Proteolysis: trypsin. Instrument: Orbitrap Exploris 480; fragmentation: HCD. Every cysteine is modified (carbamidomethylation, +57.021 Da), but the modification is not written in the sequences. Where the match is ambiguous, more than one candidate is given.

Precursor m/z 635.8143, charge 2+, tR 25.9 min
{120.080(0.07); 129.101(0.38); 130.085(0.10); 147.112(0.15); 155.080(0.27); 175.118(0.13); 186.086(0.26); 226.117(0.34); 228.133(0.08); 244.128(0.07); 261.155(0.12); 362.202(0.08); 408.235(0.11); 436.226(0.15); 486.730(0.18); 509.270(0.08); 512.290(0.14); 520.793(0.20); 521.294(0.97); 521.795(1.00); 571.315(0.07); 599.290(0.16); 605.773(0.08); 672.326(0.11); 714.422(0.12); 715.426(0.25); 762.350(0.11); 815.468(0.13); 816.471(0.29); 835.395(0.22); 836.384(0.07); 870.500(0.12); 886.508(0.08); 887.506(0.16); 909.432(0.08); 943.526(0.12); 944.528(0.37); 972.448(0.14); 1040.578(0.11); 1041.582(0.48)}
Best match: ANLHYYFTNK, very high, 99%
PTMs: none
Elemental formula: C60H83N15O16
Monoisotopic mass: 1269.6142 Da
Mass error: -0.1 ppm
Order not shown by the fragments: A1-N2
Peaks accounted for:
{120.080(0.07) <F immonium>; 129.101(0.38) <y1-H2O>; 130.085(0.10) <y1-NH3>; 147.112(0.15) <y1>; 155.080(0.27) <?>; 175.118(0.13) <?>; 186.086(0.26) <b2>; 226.117(0.34) <?>; 228.133(0.08) <?>; 244.128(0.07) <y2-NH3>; 261.155(0.12) <y2>; 362.202(0.08) <y3>; 408.235(0.11) <a4>; 436.226(0.15) <b4>; 486.730(0.18) <y7²⁺>; 509.270(0.08) <y4>; 512.290(0.14) <?>; 520.793(0.20) <?>; 521.294(0.97) <?>; 521.795(1.00) <?>; 571.315(0.07) <?>; 599.290(0.16) <b5>; 605.773(0.08) <?>; 672.326(0.11) <y5>; 714.422(0.12) <?>; 715.426(0.25) <?>; 762.350(0.11) <b6>; 815.468(0.13) <?>; 816.471(0.29) <?>; 835.395(0.22) <y6>; 836.384(0.07) <?>; 870.500(0.12) <?>; 886.508(0.08) <?>; 887.506(0.16) <?>; 909.432(0.08) <b7>; 943.526(0.12) <?>; 944.528(0.37) <?>; 972.448(0.14) <y7>; 1040.578(0.11) <?>; 1041.582(0.48) <?>}